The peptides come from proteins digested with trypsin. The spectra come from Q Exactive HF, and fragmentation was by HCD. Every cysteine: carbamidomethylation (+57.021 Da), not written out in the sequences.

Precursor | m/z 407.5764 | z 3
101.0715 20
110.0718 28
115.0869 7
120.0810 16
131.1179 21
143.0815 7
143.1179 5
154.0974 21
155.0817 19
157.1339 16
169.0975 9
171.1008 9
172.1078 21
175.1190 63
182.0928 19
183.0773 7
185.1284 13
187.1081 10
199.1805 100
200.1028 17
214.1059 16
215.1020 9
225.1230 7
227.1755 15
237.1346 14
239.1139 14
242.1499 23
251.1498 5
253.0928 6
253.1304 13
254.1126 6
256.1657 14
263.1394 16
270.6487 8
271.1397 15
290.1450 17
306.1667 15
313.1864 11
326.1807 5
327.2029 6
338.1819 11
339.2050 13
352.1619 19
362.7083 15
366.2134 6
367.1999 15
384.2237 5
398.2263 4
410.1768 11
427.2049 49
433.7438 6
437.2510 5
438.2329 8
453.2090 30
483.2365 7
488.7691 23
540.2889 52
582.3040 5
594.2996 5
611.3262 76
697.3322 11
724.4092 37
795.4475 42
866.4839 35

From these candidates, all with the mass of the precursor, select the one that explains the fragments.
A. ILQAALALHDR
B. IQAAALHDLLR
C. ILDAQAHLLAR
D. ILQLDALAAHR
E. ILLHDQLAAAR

A
b and y ions matched: 15 for A, 4 for B, 2 for C, 4 for D and 2 for E.

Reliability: confident, 99%
Fragment assignments:
- imm Q, 101.0715
- imm H, 110.0718
- int. AA-CO, 115.0869
- int. AA, 143.0815
- int. AL-CO, 157.1339
- int. QA-CO, 172.1078
- y1, 175.1190
- int. AL, 185.1284
- a2, 199.1805
- int. QA, 200.1028
- y3++, 214.1059
- b2, 227.1755
- int. LQ, 242.1499
- int. LH, 251.1498
- int. HD, 253.0928
- int. AAL, 256.1657
- y4++, 270.6487
- int. QAA, 271.1397
- y2, 290.1450
- y5++, 306.1667
- int. LQA, 313.1864
- int. AALA, 327.2029
- y6++, 362.7083
- int. LQAA, 384.2237
- y7++, 398.2263
- y3-NH3, 410.1768
- y3, 427.2049
- y8++, 433.7438
- y9-H2O++, 488.7691
- y4, 540.2889
- y5-NH3, 594.2996
- y5, 611.3262
- y6, 724.4092
- y7, 795.4475
- y8, 866.4839